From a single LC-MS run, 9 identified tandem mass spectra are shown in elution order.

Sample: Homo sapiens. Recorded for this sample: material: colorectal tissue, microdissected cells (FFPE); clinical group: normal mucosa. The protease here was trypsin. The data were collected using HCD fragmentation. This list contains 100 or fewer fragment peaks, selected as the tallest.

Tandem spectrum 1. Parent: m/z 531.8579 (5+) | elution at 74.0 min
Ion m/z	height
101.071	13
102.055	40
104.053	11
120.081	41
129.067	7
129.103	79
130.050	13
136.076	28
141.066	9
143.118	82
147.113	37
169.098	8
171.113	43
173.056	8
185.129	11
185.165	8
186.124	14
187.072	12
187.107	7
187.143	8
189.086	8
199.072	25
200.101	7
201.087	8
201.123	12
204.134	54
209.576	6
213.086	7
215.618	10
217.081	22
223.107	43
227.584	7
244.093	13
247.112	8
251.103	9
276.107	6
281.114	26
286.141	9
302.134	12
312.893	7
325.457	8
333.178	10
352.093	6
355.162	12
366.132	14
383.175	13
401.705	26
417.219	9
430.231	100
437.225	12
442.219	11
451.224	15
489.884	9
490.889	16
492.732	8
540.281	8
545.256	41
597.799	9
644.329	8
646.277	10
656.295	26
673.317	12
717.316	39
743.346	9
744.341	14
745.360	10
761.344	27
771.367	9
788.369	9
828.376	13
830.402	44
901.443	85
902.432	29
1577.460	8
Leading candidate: GESRSEALAVDGAGKPGAEEAQDPEGK (99%)
Cleavages seen: 13 of 26; Taxon: Homo sapiens; Residues the ladder does not order: G1-E2, S3-E6, D11-E20
Explained peaks: 101.071 (immonium Q), 102.055 (immonium E), 129.103 (y1-H2O+), 147.113 (y1+), 186.124 (y2-H2O+), 187.072 (b2+), 187.107 (y2-NH3+), 204.134 (y2+), 215.618 (y4++), 244.093 (int DGA), 286.141 (int AVD), 333.178 (y3+), 355.162 (int PGAE), 430.231 (y4+), 442.219 (b9-H2O++), 451.224 (b9++), 545.256 (y5+), 646.277 (b6+), 656.295 (y6-NH3+), 673.317 (y6+), 717.316 (b7+), 744.341 (y7+), 828.376 (y17++), 830.402 (b8+), 901.443 (b9+)

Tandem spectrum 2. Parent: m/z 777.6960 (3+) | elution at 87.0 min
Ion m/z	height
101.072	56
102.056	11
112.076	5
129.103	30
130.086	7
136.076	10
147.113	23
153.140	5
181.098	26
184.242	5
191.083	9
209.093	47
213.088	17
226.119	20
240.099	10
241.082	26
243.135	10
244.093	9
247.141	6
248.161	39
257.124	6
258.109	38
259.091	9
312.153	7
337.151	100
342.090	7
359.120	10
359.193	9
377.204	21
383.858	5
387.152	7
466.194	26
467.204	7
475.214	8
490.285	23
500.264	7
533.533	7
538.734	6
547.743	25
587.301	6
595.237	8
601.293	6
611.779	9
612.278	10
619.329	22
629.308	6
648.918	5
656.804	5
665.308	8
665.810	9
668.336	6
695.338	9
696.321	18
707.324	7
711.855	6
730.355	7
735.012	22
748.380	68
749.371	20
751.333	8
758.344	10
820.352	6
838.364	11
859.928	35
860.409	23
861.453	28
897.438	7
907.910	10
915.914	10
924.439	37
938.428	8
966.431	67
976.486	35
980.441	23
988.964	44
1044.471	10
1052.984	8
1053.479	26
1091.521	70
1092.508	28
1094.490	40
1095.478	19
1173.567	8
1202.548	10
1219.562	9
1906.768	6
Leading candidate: EPQEERSQQQDDIEELETK (99%)
Cleavages seen: 14 of 18; Taxon: Homo sapiens; Residues the ladder does not order: E1-P2, R6-Q9
Explained peaks: 101.072 (immonium Q), 102.056 (a1+), 129.103 (y1-H2O+), 130.086 (y1-NH3+), 147.113 (y1+), 209.093 (b2-H2O+), 226.119 (int PQ), 240.099 (int QE-H2O), 241.082 (int EE-H2O), 243.135 (int IE), 244.093 (int QD), 248.161 (y2+), 257.124 (int QQ), 258.109 (int QE), 259.091 (int EE), 337.151 (b3-H2O+), 359.120 (int QDD), 359.193 (y3-H2O+), 377.204 (y3+), 387.152 (int QEE), 466.194 (b4-H2O+), 490.285 (y4+), 547.743 (b9-H2O++), 595.237 (b5-H2O+), 601.293 (y10-H2O++), 611.779 (b10-H2O++), 612.278 (b10-NH3++), 619.329 (y5+), 665.308 (y11-H2O++), 665.810 (y11-NH3++), 730.355 (y6-H2O+), 748.380 (y6+), 751.333 (b6-H2O+), 838.364 (b7-H2O+), 859.928 (y14++), 861.453 (y7+), 915.914 (y15-NH3++), 924.439 (y15++), 966.431 (b8-H2O+), 976.486 (y8+), 980.441 (y16-NH3++), 988.964 (y16++), 1044.471 (y17-NH3++), 1052.984 (y17++), 1091.521 (y9+), 1092.508 (y18-H2O++), 1094.490 (b9-H2O+), 1095.478 (b9-NH3+), 1202.548 (y10-NH3+), 1219.562 (y10+)

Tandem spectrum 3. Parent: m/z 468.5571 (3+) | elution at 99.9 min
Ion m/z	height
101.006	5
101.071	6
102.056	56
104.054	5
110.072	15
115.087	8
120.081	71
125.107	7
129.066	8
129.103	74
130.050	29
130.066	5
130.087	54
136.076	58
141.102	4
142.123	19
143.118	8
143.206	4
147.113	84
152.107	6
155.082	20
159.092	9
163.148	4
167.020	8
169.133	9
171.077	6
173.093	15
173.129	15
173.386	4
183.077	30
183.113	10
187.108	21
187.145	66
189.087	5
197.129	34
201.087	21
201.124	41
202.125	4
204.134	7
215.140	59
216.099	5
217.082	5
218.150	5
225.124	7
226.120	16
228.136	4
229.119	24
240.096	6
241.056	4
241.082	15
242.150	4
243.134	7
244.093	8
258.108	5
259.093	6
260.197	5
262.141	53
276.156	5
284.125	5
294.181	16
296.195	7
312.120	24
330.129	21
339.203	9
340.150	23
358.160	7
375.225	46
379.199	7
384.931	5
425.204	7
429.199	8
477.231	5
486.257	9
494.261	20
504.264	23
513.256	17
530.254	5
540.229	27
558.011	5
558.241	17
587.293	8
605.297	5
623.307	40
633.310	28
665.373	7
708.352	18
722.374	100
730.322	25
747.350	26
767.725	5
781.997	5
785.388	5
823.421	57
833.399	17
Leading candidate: EAELDVNEELDK (99%)
Cleavages seen: 9 of 11; Taxon: Homo sapiens; Residues the ladder does not order: E1-A2, L4-D5
Explained peaks: 102.056 (a1+), 129.103 (y1-H2O+), 130.087 (y1-NH3+), 147.113 (y1+), 173.093 (a2+), 183.077 (b2-H2O+), 201.087 (b2+), 262.141 (y2+), 312.120 (b3-H2O+), 330.129 (b3+), 340.150 (int ELD-H2O), 358.160 (int ELD), 375.225 (y3+), 425.204 (b4-H2O+), 429.199 (int AELD), 486.257 (y4-H2O+), 504.264 (y4+), 540.229 (b5-H2O+), 558.241 (b5+), 633.310 (y5+), 730.322 (y6-NH3+), 747.350 (y6+)

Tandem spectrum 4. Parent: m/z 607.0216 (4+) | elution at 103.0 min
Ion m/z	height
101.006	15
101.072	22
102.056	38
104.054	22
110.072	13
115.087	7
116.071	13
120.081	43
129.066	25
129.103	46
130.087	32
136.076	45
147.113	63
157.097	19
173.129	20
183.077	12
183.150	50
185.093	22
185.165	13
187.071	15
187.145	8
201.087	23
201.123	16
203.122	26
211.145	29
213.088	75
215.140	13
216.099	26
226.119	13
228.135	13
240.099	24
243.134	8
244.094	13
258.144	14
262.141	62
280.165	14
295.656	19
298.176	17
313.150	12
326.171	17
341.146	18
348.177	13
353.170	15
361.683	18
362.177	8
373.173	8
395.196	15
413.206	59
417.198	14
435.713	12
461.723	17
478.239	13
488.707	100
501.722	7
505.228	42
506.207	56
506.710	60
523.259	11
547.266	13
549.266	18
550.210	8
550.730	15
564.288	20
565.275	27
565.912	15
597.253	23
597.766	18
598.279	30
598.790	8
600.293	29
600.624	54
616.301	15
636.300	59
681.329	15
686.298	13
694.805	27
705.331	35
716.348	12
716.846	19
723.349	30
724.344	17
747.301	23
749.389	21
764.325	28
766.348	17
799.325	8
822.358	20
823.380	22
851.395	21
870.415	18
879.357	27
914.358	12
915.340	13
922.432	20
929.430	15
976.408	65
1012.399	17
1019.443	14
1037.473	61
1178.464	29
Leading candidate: SRSFSASQADPLSDPDQMNEDK (99%)
Cleavages seen: 13 of 21; Taxon: Homo sapiens; Residues the ladder does not order: S1-F4, A6-S7, P11-L12, S13-D14, Q17-M18, N19-E20
Explained peaks: 101.072 (immonium Q), 102.056 (immonium E), 104.054 (immonium M), 120.081 (immonium F), 129.103 (y1-H2O+), 130.087 (y1-NH3+), 147.113 (y1+), 262.141 (y2+), 280.165 (int PLS-H2O), 298.176 (int PLS), 326.171 (int DPL), 341.146 (int PDQ), 353.170 (b7-H2O++), 362.177 (b7++), 373.173 (y3-H2O+), 413.206 (int DPLS), 417.198 (b8-H2O++), 461.723 (b9++), 478.239 (b4+), 488.707 (y8++), 505.228 (y4+), 547.266 (b5-H2O+), 565.275 (b5+), 686.298 (y12-NH3++), 694.805 (y12++), 705.331 (b7-H2O+), 723.349 (b7+), 747.301 (y6-NH3+), 764.325 (y6+), 822.358 (b16-H2O++), 851.395 (b8+), 879.357 (y7+), 922.432 (b9+), 976.408 (y8+), 1019.443 (b10-H2O+), 1037.473 (b10+), 1178.464 (y10+)

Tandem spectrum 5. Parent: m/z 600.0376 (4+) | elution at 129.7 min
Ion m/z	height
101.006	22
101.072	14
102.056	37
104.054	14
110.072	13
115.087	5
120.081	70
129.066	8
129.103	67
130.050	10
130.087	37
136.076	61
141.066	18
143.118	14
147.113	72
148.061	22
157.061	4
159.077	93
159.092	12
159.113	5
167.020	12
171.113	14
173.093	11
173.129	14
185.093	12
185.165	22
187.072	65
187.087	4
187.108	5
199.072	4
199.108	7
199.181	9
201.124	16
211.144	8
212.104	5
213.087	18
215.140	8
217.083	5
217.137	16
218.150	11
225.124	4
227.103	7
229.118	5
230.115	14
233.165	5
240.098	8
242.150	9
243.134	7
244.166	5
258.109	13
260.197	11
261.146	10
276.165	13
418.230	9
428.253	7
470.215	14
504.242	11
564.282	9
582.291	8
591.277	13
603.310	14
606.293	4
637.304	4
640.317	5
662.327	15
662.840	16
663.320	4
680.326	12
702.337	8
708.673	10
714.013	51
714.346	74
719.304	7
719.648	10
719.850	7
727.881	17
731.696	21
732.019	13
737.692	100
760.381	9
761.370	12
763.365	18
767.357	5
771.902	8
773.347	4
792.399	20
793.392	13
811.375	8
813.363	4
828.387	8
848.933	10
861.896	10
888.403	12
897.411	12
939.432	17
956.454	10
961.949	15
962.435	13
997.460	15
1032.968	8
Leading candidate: DAATEREVSDLTRQYEDEAAK (99%)
Cleavages seen: 12 of 20; Taxon: Homo sapiens; Residues the ladder does not order: R6-E7, L11-D17, E18-A19
Explained peaks: 101.072 (immonium Q), 102.056 (immonium E), 129.103 (y1-H2O+), 130.087 (y1-NH3+), 136.076 (immonium Y), 147.113 (y1+), 159.077 (a2+), 159.113 (int VS-CO), 173.093 (int AT), 187.072 (b2+), 187.108 (int VS), 201.124 (y2-NH3+), 215.140 (int LT), 218.150 (y2+), 229.118 (int EV), 230.115 (a3+), 240.098 (b3-H2O+), 258.109 (b3+), 418.230 (y4+), 637.304 (y16+++), 662.327 (y11++), 680.326 (y17+++), 714.013 (y18+++), 714.346 (b13-NH3++), 719.850 (y12++), 737.692 (y19+++), 761.370 (y20+++), 763.365 (y13++), 773.347 (b7+)

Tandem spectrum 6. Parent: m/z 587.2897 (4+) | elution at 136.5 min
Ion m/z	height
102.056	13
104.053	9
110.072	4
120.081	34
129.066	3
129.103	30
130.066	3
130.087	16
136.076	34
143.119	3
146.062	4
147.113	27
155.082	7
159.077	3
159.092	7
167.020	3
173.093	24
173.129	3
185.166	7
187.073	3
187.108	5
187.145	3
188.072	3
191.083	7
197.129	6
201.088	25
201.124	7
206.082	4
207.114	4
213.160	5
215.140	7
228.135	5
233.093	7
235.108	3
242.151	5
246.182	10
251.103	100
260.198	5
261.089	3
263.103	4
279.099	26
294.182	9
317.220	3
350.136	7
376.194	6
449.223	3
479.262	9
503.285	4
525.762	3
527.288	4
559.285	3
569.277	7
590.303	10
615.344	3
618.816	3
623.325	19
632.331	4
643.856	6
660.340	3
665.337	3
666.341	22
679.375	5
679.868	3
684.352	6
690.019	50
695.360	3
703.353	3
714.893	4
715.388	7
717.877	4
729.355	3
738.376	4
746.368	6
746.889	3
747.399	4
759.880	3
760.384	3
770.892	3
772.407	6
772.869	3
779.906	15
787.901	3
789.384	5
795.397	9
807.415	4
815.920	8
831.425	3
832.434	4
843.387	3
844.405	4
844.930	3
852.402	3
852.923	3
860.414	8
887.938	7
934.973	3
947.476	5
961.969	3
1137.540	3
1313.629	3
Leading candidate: DYAEVGRVGYVSGWGRN(+0.98)ANFK (85%); alternatively DYAEVGRVGYVSGWGRNAN(+0.98)FK (10%)
Same sequence; the site is what is uncertain.
Cleavages seen: 11 of 20; Taxon: Homo sapiens; Residues the ladder does not order: D1-Y2, G6-Y10, G13-W14, G15-N17, A18-N19
Explained peaks under the best match: 102.056 (immonium E), 120.081 (immonium F), 129.103 (y1-H2O+), 130.087 (y1-NH3+), 136.076 (immonium Y), 147.113 (y1+), 159.077 (int N(+0.98)A-CO), 159.092 (immonium W), 173.093 (int AE-CO), 187.073 (int N(+0.98)A), 187.108 (int VS), 201.088 (int AE), 207.114 (int YA-CO), 235.108 (int YA), 251.103 (a2+), 261.089 (b2-H2O+), 279.099 (b2+), 294.182 (y2+), 350.136 (b3+), 479.262 (y4+), 525.762 (y9++), 569.277 (y10++), 590.303 (y16+++), 618.816 (y11++), 623.325 (y17+++), 666.341 (y18+++), 690.019 (y19+++), 807.415 (y7+), 1137.540 (y10+)

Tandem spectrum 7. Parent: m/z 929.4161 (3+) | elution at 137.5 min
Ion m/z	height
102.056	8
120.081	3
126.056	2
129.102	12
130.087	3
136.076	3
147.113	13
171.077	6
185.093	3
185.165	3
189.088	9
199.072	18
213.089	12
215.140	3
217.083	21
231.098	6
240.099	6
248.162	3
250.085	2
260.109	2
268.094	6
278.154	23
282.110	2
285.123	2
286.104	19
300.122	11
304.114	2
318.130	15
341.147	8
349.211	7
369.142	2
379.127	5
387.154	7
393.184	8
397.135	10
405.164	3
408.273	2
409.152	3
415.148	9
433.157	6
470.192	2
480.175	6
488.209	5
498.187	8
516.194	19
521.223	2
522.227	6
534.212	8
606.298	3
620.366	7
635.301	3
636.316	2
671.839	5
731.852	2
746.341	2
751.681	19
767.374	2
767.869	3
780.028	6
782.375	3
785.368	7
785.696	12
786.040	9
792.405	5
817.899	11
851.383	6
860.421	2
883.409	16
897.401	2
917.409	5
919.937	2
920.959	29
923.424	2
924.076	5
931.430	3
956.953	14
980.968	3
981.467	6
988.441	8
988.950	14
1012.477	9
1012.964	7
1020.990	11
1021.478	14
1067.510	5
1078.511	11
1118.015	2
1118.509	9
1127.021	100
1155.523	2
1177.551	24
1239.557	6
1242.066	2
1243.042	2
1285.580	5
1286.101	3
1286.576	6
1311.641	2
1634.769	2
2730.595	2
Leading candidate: ESSETPDQFMTADETRNLQNVDMK (99%)
Cleavages seen: 15 of 23; Taxon: Homo sapiens; Residues the ladder does not order: E1-S2, D13-Q19, N20-V21
Explained peaks: 102.056 (a1+), 120.081 (immonium F), 129.102 (y1-H2O+), 130.087 (y1-NH3+), 147.113 (y1+), 185.093 (int PD-CO), 189.088 (a2+), 199.072 (b2-H2O+), 213.089 (int PD), 217.083 (b2+), 231.098 (int ET), 278.154 (y2+), 286.104 (b3-H2O+), 300.122 (int SET-H2O), 304.114 (b3+), 318.130 (int SET), 341.147 (int PDQ), 393.184 (y3+), 405.164 (a4+), 415.148 (b4-H2O+), 433.157 (b4+), 516.194 (b5-H2O+), 534.212 (b5+), 606.298 (y5+), 731.852 (y12++), 767.374 (y13++), 767.869 (y13++ isotope), 817.899 (y14++), 883.409 (y15++), 923.424 (parent-H2O+++), 956.953 (y16++), 1012.477 (y17-NH3++), 1020.990 (y17++), 1078.511 (y18++), 1118.015 (y19-H2O++), 1118.509 (y19-NH3++), 1127.021 (y19++), 1177.551 (y20++), 1242.066 (y21++), 1285.580 (y22++), 1634.769 (y14+)

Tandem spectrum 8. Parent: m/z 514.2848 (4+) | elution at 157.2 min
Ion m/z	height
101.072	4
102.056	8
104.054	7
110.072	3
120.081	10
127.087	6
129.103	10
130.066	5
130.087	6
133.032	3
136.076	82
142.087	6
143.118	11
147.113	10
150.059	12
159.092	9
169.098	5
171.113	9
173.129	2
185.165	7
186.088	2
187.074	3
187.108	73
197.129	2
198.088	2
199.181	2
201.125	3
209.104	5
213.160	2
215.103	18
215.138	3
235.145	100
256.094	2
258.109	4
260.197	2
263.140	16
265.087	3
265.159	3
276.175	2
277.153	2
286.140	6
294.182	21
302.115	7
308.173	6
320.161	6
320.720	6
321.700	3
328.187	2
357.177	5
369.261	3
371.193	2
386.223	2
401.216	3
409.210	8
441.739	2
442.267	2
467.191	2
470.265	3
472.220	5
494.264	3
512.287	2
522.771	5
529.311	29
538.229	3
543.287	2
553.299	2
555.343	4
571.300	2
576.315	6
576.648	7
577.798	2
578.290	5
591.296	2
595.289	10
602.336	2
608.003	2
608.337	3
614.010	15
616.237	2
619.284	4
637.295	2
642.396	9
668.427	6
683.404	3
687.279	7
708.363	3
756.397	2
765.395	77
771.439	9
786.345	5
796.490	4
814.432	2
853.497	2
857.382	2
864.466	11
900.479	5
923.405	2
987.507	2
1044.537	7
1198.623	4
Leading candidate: DVLVRWLQGSQ(+0.98)ELPREK (99%)
Cleavages seen: 10 of 16; Residues the ladder does not order: D1-V2, R5-Q8, P14-E16
Explained peaks: 101.072 (immonium Q), 102.056 (immonium E), 129.103 (y1-H2O+), 130.087 (y1-NH3+), 147.113 (y1+), 159.092 (immonium W), 187.108 (a2+), 215.103 (b2+), 265.159 (y4++), 321.700 (y5++), 328.187 (b3+), 369.261 (int LVR), 386.223 (y6++), 441.739 (y7-H2O++), 494.264 (y8++), 512.287 (y4-NH3+), 522.771 (y9++), 529.311 (y4+), 543.287 (y13+++), 555.343 (int LVRW), 576.315 (y14+++), 576.648 (y14+++ isotope), 577.798 (y10-H2O++), 578.290 (y10-NH3++), 614.010 (y15+++), 642.396 (y5+), 771.439 (y6+), 814.432 (y13++), 900.479 (y7+), 987.507 (y8+), 1044.537 (y9+)

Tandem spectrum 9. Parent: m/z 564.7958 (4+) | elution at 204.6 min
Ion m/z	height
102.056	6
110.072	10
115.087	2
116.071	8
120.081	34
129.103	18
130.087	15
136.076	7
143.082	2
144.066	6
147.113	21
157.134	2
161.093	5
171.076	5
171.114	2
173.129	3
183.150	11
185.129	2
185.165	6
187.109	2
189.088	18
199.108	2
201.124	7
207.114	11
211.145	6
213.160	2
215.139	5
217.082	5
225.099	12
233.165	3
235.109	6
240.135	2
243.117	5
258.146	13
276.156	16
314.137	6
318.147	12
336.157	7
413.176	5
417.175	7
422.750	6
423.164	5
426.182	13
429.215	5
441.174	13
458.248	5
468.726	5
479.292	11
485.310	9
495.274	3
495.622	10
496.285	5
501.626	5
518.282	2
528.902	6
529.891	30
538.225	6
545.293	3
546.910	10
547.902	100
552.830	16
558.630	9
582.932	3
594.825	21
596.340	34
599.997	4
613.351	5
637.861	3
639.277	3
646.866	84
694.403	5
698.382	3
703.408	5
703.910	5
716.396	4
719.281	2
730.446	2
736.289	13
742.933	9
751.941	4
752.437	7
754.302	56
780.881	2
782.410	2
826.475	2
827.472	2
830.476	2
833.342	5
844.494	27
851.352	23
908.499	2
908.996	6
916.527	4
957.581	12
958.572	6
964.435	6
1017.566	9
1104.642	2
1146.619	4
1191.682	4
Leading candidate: DTSHPTDPLTSFLGLRLEEK (99%)
Cleavages seen: 14 of 19; Taxon: Homo sapiens; Residues the ladder does not order: D1-T2, S3-H4, G14-R16, L17-E18
Explained peaks: 102.056 (immonium E), 110.072 (immonium H), 120.081 (immonium F), 129.103 (y1-H2O+), 130.087 (y1-NH3+), 147.113 (y1+), 171.114 (int LG), 183.150 (int PL-CO), 189.088 (a2+), 199.108 (int PT), 207.114 (int SF-CO), 211.145 (int PL), 215.139 (int LT), 217.082 (b2+), 225.099 (int SH), 235.109 (int SF), 258.146 (y2-H2O+), 276.156 (y2+), 314.137 (int PTD), 318.147 (int TSF-H2O), 336.157 (int TSF), 413.176 (a4+), 417.175 (b8-H2O++), 422.750 (y7++), 423.164 (b4-H2O+), 426.182 (b8++), 441.174 (b4+), 479.292 (y8++), 501.626 (y13+++), 518.282 (y4+), 538.225 (b5+), 552.830 (y9++), 596.340 (y10++), 637.861 (y11-H2O++), 639.277 (b6+), 646.866 (y11++), 694.403 (y12-H2O++), 703.408 (y12++), 703.910 (y12++ isotope), 736.289 (b7-H2O+), 742.933 (y13-H2O++), 751.941 (y13++), 752.437 (y13++ isotope), 754.302 (b7+), 826.475 (y7-H2O+), 827.472 (y7-NH3+), 833.342 (b8-H2O+), 844.494 (y7+), 851.352 (b8+), 908.499 (y16++), 957.581 (y8+), 964.435 (b9+), 1104.642 (y9+), 1191.682 (y10+)